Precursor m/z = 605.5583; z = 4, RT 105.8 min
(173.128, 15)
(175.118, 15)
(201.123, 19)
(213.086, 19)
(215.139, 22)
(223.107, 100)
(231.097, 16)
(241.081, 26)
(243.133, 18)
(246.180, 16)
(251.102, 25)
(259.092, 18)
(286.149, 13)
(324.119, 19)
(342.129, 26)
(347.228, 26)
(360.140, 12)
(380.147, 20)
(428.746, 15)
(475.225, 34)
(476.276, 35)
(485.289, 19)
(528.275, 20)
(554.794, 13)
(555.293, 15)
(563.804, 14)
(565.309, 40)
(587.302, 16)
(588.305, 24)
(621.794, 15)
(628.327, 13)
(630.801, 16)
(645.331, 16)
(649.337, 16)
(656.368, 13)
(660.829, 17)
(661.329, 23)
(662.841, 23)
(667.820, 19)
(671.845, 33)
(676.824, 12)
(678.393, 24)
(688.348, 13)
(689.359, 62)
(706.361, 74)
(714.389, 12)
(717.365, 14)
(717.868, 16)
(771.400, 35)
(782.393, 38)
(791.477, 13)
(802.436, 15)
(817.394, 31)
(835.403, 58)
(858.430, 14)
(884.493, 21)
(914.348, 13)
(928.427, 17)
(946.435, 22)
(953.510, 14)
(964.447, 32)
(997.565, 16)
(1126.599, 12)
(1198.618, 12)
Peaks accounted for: 246.180 y2 +VK | 347.228 y3 +T | 476.276 y4 +E | 706.361 y6 +TE | 835.403 y7 +E | 964.447 y8 +E | 528.275 b4 | 656.368 b5 +K | 771.400 b6 +D | 884.493 b7 +L | 997.565 b8 +L | 1126.599 b9 +E | 563.804 b9++ | 628.327 b10++ +E | 671.845 b11++ +S | 587.302 y5-H2O | 688.348 y6-H2O | 817.394 y7-H2O | 946.435 y8-H2O | 554.794 b9-H2O++ | 555.293 b9-NH3++ | 662.841 b11-H2O++ | 342.129 EET-H2O internal | 360.140 EET internal
Rank 1: LREEKDLLEESLEETEETVK (99%)
Mods: none; Share of listed intensity explained: 40%; Bonds covered: 14 of 19; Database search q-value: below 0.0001; From protein: Uncharacterized protein (MEDL_59639, A0A8S3V066); Residues: 26-45; Organism: Mytilus edulis; Observed mass: 2418.204 Da; Order not fixed by the main ion series: L1-E4, T15-E16, V19-K20

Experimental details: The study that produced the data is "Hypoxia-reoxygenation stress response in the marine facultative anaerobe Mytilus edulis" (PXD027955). Sample: Mytilus edulis. Digestive gland mitochondria; Pro-Q Diamond phosphoprotein enrichment; short SDS-PAGE, in-gel reduction, alkylation, trypsin digestion, StageTip cleanup; nano-LC reversed phase ESI-MS/MS on Q Exactive Plus, label-free. Sample details: material: digestive gland mitochondria; extract: phosphoprotein enrichment; treatment: normoxic control. Protein digestion was performed with trypsin.